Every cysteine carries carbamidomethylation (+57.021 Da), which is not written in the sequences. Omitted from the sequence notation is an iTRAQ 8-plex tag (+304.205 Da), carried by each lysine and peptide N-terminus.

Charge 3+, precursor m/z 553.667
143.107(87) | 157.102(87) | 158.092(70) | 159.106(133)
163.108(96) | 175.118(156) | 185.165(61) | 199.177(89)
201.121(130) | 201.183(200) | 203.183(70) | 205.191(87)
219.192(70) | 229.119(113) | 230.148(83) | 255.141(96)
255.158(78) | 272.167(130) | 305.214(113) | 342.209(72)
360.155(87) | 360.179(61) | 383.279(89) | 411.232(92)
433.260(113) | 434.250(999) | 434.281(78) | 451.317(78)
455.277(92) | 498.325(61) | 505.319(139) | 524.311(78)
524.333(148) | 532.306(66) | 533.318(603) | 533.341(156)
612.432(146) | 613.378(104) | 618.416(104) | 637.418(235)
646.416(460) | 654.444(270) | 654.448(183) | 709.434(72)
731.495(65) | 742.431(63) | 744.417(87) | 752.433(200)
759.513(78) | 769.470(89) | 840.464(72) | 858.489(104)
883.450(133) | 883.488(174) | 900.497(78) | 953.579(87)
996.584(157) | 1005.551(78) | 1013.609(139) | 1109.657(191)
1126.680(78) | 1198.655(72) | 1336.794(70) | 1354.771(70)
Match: EVILMDLLRPR
Match confidence: almost certain, 99%
Modified residues: only the fixed ones | Formula: C67[13C]7H131N20[15N]O19S | Intensity explained: 58% | Bonds covered: 8 of 10 | Source protein: Centromere protein C (CENPC, A0ABI7XQD1) | Precursor neutral mass: 1657.979 Da | Stretches of unproven order: L7-R9
Interpreted peaks:
143.107(87) = ? | 157.102(87) = ? | 158.092(70) = y1-NH3 | 159.106(133) = ?
163.108(96) = ? | 175.118(156) = y1 | 185.165(61) = ? | 199.177(89) = ?
201.121(130) = DL-CO internal | 201.183(200) = ? | 203.183(70) = ? | 205.191(87) = ?
219.192(70) = ? | 229.119(113) = DL internal | 230.148(83) = ? | 255.141(96) = y2-NH3
255.158(78) = ? | 272.167(130) = y2 | 305.214(113) = tag ion | 342.209(72) = ?
360.155(87) = ? | 360.179(61) = ? | 383.279(89) = LLR internal | 411.232(92) = ?
433.260(113) = ? | 434.250(999) = b1 | 434.281(78) = ? | 451.317(78) = ?
455.277(92) = ? | 498.325(61) = ? | 505.319(139) = ? | 524.311(78) = ?
524.333(148) = y4-NH3 | 532.306(66) = ? | 533.318(603) = b2 | 533.341(156) = ?
612.432(146) = ? | 613.378(104) = y10^2 | 618.416(104) = a3 | 637.418(235) = y5-NH3
646.416(460) = b3 | 654.444(270) = y5 | 654.448(183) = ? | 709.434(72) = ?
731.495(65) = ? | 742.431(63) = ? | 744.417(87) = ? | 752.433(200) = y6-NH3
759.513(78) = ? | 769.470(89) = y6 | 840.464(72) = ? | 858.489(104) = ?
883.450(133) = ? | 883.488(174) = y7-NH3 | 900.497(78) = y7 | 953.579(87) = ?
996.584(157) = y8-NH3 | 1005.551(78) = b6 | 1013.609(139) = y8 | 1109.657(191) = y9-NH3
1126.680(78) = y9 | 1198.655(72) = ? | 1336.794(70) = ? | 1354.771(70) = ?

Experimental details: The sample analysed here came from Felis catus. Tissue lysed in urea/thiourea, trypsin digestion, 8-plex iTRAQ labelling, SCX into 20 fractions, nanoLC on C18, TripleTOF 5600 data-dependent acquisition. Recorded for this sample: time: 7 days post-infection. Protease for the digest: trypsin. The measurements were made on TripleTOF 5600.